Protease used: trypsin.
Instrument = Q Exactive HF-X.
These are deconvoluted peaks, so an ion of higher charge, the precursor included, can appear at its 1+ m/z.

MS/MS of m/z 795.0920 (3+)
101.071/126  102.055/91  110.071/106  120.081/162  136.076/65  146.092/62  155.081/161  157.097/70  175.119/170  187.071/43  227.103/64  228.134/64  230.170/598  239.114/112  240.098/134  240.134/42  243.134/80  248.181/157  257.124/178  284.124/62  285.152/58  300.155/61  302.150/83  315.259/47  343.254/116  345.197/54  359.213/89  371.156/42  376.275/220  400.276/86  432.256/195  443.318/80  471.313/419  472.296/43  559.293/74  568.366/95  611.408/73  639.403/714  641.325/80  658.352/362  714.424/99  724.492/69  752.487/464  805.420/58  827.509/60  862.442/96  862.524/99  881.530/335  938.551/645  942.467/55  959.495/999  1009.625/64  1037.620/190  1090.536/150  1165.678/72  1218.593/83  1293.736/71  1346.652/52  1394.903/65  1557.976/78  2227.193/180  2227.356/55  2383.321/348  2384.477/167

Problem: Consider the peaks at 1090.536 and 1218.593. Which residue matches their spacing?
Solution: gap=128.057; residue=glutamine (Q); residue mass=128.059

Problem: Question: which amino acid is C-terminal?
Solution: R = arginine.

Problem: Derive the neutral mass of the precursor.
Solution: 2382.254 Da, the result of (m/z minus 1.00728) times 3.

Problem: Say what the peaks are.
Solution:
m/z 101.071: immonium Q
m/z 102.055: immonium E
m/z 120.081: immonium F
m/z 155.081: int PG
m/z 157.097: int GV
m/z 175.119: y1
m/z 187.071: int EG
m/z 227.103: int PE
m/z 228.134: int VQ
m/z 230.170: whole tag
m/z 240.134: int APA
m/z 243.134: int LE
m/z 257.124: int QQ
m/z 284.124: int PEG
m/z 300.155: int LEG
m/z 302.150: int PGF
m/z 315.259: a1
m/z 343.254: b1
m/z 371.156: int PEGS
m/z 400.276: b2
m/z 432.256: y4
m/z 443.318: a3
m/z 471.313: b3
m/z 568.366: b4
m/z 611.408: a5
m/z 639.403: b5
m/z 641.325: y6-NH3
m/z 658.352: y6
m/z 724.492: a6
m/z 752.487: b6
m/z 805.420: y7
m/z 862.442: y8
m/z 881.530: b7
m/z 938.551: b8
m/z 942.467: y9-NH3
m/z 959.495: y9
m/z 1009.625: a9
m/z 1037.620: b9
m/z 1090.536: y10
m/z 1165.678: b10
m/z 1218.593: y11
m/z 1293.736: b11
m/z 1346.652: y12

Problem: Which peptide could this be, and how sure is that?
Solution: {"(+229.16)-LGAPALEGVQQMPGFPEGSLR": 0.99}

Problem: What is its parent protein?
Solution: Protein mab-21-like 4 (MAB21L4, Q08AI8), residues 209 to 229.

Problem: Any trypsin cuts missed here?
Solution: The peptide contains none.